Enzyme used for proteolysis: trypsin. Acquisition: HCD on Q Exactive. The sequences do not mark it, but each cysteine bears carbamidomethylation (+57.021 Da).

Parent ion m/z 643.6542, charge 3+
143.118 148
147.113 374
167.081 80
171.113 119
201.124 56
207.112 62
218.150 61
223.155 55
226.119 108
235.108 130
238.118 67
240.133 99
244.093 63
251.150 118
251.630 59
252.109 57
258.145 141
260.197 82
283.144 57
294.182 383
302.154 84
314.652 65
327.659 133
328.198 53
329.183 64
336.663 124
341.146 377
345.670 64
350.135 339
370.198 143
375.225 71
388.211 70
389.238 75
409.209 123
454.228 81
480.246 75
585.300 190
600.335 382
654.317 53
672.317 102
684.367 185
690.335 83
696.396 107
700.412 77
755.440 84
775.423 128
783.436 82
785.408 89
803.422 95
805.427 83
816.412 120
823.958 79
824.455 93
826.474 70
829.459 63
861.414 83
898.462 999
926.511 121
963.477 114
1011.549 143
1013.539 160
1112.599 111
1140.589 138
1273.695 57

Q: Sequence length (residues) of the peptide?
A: Number of residues: 16.

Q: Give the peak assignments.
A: 147.113 is y1; 260.197 is y2; 375.225 is y3; 600.335 is y5; 816.412 is y7; 963.477 is y8; 251.150 is b2; 388.211 is b3; 251.630 is b4++; 302.154 is b5++; 690.335 is b6; 345.670 is b6++; 803.422 is b7; 370.198 is b3-H2O; 672.317 is b6-H2O; 336.663 is b6-H2O++; 785.408 is b7-H2O; 223.155 is a2; 775.423 is a7; 341.146 is internal PQD; 454.228 is internal PQDL

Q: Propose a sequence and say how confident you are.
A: HLHNTSLYFSEPQDLK, probability 0.99

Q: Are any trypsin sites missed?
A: The peptide contains none.

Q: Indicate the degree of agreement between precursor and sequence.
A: With a calculated m/z of 643.6549, the error comes to -1.1 ppm.

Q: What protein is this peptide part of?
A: N(6)-hydroxylysine O-acetyltransferase (MMYC01_202533, A0A175W7R5), residues 61 to 76.

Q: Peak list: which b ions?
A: b2, b3, b4, b5, b6 and b7.